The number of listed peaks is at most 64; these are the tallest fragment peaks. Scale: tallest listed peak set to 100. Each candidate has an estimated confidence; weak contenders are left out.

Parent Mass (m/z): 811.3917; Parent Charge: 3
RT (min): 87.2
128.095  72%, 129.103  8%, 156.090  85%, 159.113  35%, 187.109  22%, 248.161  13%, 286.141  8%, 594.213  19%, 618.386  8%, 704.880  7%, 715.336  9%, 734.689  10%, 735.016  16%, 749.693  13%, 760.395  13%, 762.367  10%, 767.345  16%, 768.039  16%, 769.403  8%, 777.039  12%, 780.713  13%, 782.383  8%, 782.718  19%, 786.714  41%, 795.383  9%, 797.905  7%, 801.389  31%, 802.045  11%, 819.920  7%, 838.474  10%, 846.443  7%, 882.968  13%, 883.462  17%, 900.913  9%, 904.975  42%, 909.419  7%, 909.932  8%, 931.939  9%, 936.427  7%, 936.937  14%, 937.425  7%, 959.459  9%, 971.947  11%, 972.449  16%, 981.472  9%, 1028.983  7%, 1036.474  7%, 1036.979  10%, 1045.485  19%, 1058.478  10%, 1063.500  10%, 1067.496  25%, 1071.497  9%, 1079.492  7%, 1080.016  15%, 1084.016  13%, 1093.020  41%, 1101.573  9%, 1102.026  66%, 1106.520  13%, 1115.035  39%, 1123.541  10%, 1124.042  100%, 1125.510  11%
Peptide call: SVLGDVGITEVFSDRADLSGITK with an iron(III) ion in place of three protons (+52.911 Da) (unlocalised)
Match confidence: 40%
What each peak is:
- 129.103: y1-H2O
- 159.113: a2
- 187.109: b2
- 248.161: y2
- 618.386: y6
- 704.880: y13^2
- 760.395: y14-H2O^2
- 769.403: y14^2
- 782.383: y22^3
- 782.718: y22^3 M+1
- 819.920: y15^2
- 904.975: y17^2
- 1036.474: b20^2
- 1036.979: b20^2 M+1
- 1058.478: y20-NH3^2
- 1084.016: b21-H2O^2
- 1093.020: b21^2
- 1115.035: y21-NH3^2
- 1123.541: y21^2

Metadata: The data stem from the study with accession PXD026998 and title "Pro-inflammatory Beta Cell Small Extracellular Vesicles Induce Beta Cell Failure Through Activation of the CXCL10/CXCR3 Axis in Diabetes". Organism of origin: Mus musculus. Experimental condition: strain: MIN6; material: small extracellular vesicles from beta cells; treatment: pro-inflammatory cytokines. The proteins underwent trypsin digestion. The peptide ions were fragmented by HCD; the mass spectrometer was Orbitrap Fusion Lumos.